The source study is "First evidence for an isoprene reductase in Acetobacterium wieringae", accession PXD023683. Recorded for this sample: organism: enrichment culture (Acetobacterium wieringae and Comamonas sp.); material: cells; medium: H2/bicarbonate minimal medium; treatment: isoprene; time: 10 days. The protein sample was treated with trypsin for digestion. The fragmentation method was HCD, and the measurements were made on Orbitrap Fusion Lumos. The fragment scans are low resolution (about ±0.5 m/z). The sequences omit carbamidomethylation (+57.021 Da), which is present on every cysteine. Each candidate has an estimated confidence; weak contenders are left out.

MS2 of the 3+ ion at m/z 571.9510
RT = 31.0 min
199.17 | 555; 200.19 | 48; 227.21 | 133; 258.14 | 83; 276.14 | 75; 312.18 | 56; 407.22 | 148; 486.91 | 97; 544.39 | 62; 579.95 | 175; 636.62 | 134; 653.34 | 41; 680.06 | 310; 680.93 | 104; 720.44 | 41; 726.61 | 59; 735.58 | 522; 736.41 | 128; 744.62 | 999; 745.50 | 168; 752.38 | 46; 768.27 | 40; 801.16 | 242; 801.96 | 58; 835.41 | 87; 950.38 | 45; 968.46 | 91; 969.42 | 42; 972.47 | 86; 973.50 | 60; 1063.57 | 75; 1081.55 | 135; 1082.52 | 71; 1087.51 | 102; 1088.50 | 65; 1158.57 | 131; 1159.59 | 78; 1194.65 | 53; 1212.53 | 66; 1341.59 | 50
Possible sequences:
#1 LIESIADHDEAIMEK (confidence 99%)
Chemical formula: C73H120N18O27S
Precursor error: +1.2 ppm
Matched intensity: 77%
Annotated peaks: 276.14 [y2], 407.22 [y3], 720.44 [y6], 835.41 [y7], 972.47 [y8], 486.91 [y8^2+], 1087.51 [y9], 544.39 [y9^2+], 1158.57 [y10], 579.95 [y10^2+], 636.62 [y11^2+], 680.06 [y12^2+], 744.62 [y13^2+], 801.16 [y14^2+], 227.21 [b2], 1194.65 [b11], 258.14 [y2-H2O], 1341.59 [y12-NH3], 735.58 [y13-H2O^2+], 199.17 [a2], 973.50 [y8 M+1], 1088.50 [y9 M+1], 1159.59 [y10 M+1]